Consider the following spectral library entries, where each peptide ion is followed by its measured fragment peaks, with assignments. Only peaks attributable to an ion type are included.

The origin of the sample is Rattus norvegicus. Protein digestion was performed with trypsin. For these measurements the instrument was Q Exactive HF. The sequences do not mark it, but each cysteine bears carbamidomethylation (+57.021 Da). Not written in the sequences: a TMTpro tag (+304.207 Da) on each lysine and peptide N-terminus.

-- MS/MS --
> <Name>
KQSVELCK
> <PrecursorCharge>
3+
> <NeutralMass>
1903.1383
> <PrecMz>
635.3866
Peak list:
305.214: I = 4656 = intact tag
451.320: I = 7027 = y1+
611.350: I = 5833 = y2+
724.435: I = 5155 = y3+
737.516: I = 3033 = b1+
835.473: I = 652 = y4-H2O+
853.478: I = 5587 = y4+
865.575: I = 1957 = b2+
924.613: I = 1002 = a3+
952.542: I = 1588 = y5+
952.607: I = 3213 = b3+
1023.681: I = 3113 = a4+
1039.578: I = 3379 = y6+
1051.675: I = 4029 = b4+
1150.611: I = 771 = y7-NH3+
1167.637: I = 3144 = y7+
1180.719: I = 10000 = b5+
1265.806: I = 786 = a6+
1293.803: I = 4161 = b6+
1425.840: I = 866 = a7+
1453.836: I = 2046 = b7+
P(correct): 0.99